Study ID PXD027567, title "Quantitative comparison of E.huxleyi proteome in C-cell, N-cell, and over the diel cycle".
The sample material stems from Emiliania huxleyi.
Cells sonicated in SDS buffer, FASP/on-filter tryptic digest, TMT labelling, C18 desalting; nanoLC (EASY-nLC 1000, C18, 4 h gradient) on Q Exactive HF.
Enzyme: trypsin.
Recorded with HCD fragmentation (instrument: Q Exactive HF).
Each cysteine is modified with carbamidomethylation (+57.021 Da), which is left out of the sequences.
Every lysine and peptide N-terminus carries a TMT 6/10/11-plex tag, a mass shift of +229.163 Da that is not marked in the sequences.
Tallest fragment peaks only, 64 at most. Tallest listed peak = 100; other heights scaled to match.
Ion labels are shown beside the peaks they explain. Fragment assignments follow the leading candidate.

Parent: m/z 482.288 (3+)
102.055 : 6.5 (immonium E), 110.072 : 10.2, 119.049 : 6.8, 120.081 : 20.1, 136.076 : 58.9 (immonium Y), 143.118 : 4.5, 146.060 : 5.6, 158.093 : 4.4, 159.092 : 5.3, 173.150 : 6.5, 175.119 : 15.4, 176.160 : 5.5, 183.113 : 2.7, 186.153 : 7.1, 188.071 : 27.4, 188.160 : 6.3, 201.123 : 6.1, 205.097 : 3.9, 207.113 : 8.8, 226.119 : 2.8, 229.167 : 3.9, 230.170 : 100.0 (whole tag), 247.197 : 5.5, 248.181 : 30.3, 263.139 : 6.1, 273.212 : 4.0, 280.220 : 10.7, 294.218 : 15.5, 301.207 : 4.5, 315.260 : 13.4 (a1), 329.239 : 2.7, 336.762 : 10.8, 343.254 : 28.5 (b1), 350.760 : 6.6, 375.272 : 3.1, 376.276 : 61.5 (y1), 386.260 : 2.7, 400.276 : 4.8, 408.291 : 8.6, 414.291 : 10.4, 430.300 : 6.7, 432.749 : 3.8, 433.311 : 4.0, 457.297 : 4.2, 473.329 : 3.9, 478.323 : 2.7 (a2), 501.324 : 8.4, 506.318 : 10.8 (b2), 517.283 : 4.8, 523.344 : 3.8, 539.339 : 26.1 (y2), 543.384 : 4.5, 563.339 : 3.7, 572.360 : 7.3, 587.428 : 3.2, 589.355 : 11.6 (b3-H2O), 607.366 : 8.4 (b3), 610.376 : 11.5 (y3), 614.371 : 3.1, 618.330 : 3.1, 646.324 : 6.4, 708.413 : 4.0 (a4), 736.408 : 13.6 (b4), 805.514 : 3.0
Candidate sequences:
* LYTEVAYK (almost certain)
Modifications: only the fixed ones
Formula: C63[13C]8H111N11[15N]2O18
Bonds covered: 7 of 7
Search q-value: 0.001
Protein: RNA helicase (EMIHUDRAFT_422288, R1D932)
Species: Emiliania huxleyi
Observed mass: 1443.842 Da